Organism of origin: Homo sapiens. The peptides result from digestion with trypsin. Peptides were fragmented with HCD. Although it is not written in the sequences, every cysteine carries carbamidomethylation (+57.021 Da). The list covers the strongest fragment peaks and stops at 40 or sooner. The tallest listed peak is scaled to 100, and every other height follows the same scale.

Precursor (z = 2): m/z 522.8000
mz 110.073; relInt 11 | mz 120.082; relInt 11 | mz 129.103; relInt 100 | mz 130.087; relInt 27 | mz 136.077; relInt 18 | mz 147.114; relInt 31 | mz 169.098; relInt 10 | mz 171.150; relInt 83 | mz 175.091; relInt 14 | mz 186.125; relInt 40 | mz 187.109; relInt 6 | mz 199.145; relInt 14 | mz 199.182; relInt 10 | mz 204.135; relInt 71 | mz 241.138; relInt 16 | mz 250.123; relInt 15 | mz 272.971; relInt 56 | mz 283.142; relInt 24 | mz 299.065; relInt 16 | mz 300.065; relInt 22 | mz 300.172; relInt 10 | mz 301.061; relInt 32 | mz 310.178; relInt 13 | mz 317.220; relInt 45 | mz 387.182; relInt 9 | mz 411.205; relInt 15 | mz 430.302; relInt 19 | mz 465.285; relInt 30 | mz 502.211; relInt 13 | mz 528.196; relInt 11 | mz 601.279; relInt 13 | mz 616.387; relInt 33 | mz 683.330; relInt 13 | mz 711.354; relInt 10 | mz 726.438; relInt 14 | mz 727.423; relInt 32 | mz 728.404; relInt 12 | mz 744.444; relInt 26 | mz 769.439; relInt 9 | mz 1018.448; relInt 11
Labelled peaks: y1 = 147.114, y2 = 204.135, y3 = 317.220, y4 = 430.302, y5 = 616.387, y6 = 744.444, y8 2+ = 465.285, y1-H2O = 129.103, y1-NH3 = 130.087, y2-H2O = 186.125, y2-NH3 = 187.109, y6-NH3 = 727.423, b3-H2O = 283.142, b4-H2O = 411.205, b6-NH3 = 711.354
Match: N(deam)GKQWLLGK, high, 99%
Modifications: deamidation on N1
Molecular formula: C48H77N13O13
Precursor mass error: +8.7 ppm
Measured neutral mass: 1043.585 Da